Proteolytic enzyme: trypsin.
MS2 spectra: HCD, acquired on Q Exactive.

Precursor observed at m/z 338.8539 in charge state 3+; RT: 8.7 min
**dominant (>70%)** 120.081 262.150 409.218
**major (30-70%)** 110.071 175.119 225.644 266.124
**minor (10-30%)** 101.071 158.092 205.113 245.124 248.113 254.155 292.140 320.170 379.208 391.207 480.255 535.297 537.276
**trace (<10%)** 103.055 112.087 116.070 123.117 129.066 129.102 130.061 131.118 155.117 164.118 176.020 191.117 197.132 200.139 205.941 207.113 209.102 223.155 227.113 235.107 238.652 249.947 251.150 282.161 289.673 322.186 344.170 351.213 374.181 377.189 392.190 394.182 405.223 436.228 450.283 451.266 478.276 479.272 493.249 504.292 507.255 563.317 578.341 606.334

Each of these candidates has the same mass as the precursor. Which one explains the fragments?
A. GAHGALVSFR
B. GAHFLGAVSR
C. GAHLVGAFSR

C, sequence GAHLVGAFSR.

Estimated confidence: high
Peak identities:
y1 175.119
y2 262.150
y3 409.218
y3++ 205.113
y4 480.255
y5 537.276
b2 129.066
b3 266.124
b4 379.208
b5 478.276
b6 535.297
b7 606.334
y1-NH3 158.092
y2-NH3 245.124
y3-H2O 391.207
y3-NH3 392.190
b3-H2O 248.113
a2 101.071
a4 351.213
a5 450.283
a7 578.341
int. FS-CO 207.113
int. AH 209.102
int. HL-CO 223.155
int. FS 235.107
int. HL 251.150
int. AHL 322.186
imm(H) 110.071
imm(R-NH3) 112.087
imm(F) 120.081